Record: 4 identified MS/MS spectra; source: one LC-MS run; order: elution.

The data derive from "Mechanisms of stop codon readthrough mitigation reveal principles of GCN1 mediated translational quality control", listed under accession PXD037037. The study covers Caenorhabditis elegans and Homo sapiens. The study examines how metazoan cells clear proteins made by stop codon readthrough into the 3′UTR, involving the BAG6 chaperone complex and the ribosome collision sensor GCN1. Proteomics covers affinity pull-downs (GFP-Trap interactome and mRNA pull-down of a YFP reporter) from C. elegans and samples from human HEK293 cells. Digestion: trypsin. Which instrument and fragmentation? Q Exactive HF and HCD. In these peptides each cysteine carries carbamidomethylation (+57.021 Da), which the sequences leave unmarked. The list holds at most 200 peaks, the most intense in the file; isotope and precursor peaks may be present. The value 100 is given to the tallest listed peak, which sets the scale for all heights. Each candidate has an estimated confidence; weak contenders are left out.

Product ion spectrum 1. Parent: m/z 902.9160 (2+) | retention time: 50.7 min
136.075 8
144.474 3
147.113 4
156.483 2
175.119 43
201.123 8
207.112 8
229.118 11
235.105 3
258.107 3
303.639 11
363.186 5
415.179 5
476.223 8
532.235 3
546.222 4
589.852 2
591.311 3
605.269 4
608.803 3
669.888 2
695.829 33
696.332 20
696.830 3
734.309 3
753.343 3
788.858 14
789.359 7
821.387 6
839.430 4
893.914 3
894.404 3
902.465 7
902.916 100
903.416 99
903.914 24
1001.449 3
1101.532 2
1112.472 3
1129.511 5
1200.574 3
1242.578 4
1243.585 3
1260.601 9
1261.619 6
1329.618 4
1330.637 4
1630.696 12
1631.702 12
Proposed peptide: VEADMIQQREEWDR
Conf.: confident, 99%
Identified fragments: 902.916 parent^2+ | 903.416 parent^2+ 13C | 175.119 y1 | 695.829 y10^2+ | 903.914 parent^2+ 13C2 | 696.332 y10^2+ 13C | 788.858 y12^2+ | 1631.702 b13 13C | 1630.696 b13 | 229.118 b2 | 201.123 a2 | 476.223 y3 | 789.359 y12^2+ 13C | 415.179 b4 | 1129.511 y8-NH3 | 605.269 y4 | 546.222 b5 | 1329.618 b11 | 1242.578 y9-NH3 | 894.404 parent-NH3^2+ | 1001.449 y7-NH3 | 1243.585 y9-NH3 13C | 1200.574 b10 | 893.914 parent-H2O^2+ | 696.830 y10^2+ 13C2 | 753.343 y11^2+ | 734.309 y5

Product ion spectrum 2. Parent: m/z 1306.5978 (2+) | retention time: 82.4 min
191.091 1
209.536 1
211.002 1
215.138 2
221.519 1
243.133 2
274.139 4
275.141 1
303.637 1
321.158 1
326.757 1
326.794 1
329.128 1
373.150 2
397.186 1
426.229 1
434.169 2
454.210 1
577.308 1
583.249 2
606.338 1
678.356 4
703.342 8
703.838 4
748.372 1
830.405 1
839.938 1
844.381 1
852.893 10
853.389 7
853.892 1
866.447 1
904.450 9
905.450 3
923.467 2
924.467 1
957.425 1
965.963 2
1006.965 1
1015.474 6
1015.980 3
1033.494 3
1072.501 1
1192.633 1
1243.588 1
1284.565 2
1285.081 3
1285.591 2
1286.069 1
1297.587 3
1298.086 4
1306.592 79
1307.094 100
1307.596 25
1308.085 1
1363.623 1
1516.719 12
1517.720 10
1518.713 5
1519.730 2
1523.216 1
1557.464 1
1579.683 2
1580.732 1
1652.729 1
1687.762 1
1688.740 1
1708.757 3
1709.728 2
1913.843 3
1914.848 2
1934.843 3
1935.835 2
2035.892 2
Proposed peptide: (pyro)-QVWGEVPEPSDRSEEPETPAAYR
Conf.: probable, 90%
Identified fragments: 1307.094 parent^2+ 13C | 1306.592 parent^2+ | 1307.596 parent^2+ 13C2 | 852.893 y15^2+ | 904.450 y8 | 703.342 y12^2+ | 853.389 y15^2+ 13C | 1015.474 y18^2+ | 678.356 y6 | 1298.086 parent-H2O^2+ 13C | 703.838 y12^2+ 13C | 1708.757 b15 | 1297.587 parent-H2O^2+ | 1033.494 y9 | 1913.843 y17-NH3 | 905.450 y8 13C | 1934.843 b17 | 1015.980 y18^2+ 13C | 583.249 b5 | 373.150 internal WGE | 1914.848 y17-NH3 13C | 2035.892 b18 | 1935.835 b17 13C | 397.186 b3 | 577.308 y5 | 844.381 y15-NH3^2+ | 1363.623 b12 | 957.425 y17-NH3^2+ | 1687.762 y15-NH3 | 853.892 y15^2+ 13C2 | 1006.965 y18-NH3^2+ | 454.210 b4 | 321.158 y2-NH3

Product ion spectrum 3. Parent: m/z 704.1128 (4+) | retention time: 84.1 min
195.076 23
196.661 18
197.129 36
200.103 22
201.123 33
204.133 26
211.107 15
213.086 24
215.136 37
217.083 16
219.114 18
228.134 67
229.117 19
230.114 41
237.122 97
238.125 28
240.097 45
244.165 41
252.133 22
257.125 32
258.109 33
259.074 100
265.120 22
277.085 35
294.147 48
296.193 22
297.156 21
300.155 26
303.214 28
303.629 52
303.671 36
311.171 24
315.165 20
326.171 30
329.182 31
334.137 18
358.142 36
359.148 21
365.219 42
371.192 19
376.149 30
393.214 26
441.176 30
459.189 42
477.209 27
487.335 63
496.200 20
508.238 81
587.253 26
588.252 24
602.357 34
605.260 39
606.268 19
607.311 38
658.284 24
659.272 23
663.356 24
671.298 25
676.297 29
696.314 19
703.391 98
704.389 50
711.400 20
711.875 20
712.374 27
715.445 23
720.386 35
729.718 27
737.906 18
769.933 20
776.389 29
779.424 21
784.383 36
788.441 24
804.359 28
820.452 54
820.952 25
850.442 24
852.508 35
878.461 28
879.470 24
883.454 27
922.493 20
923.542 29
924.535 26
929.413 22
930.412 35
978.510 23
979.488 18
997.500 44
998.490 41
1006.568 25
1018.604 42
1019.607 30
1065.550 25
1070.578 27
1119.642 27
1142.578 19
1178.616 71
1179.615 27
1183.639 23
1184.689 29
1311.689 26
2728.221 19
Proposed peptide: EM(ox)VTQAQQEITVQQLM(ox)AHLDAIRK
Conf.: confident, 99%
Identified fragments: 259.074 b2-H2O | 487.335 y4 | 820.452 y14^2+ | 459.189 b4-H2O | 605.260 b5 | 358.142 b3-H2O | 852.508 y7 | 720.386 y12^2+ | 277.085 b2 | 602.357 y5 | 329.182 internal VTQ | 376.149 b3 | 923.542 y8 | 676.297 b6 | 804.359 b7 | 303.214 y2 | 1070.578 y9 | 712.374 y12-NH3^2+ 13C | 587.253 b5-H2O | 300.155 internal LDA | 820.952 y14^2+ 13C | 213.086 b2-CH4SO | 311.171 internal VTQ-H2O | 658.284 b6-H2O | 715.445 y6 | 659.272 b6-NH3 | 711.875 y12-NH3^2+ | 769.933 y13^2+ | 371.192 internal QEI | 606.268 b5 13C

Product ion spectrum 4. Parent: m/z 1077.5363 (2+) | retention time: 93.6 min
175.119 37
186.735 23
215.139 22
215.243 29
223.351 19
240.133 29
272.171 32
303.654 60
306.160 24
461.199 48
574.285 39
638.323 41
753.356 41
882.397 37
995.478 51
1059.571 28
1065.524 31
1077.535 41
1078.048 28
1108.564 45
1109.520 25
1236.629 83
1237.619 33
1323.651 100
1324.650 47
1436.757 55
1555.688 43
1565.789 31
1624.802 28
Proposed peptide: EKPSFELSGALLEDTNTFR
Conf.: confident, 99%
Identified fragments: 1323.651 y12 | 1236.629 y11 | 1436.757 y13 | 995.478 y8 | 1324.650 y12 13C | 1108.564 y9 | 753.356 y6 | 638.323 y5 | 1077.535 parent^2+ | 574.285 internal PSFEL | 175.119 y1 | 882.397 y7 | 1565.789 y14 | 240.133 b2-H2O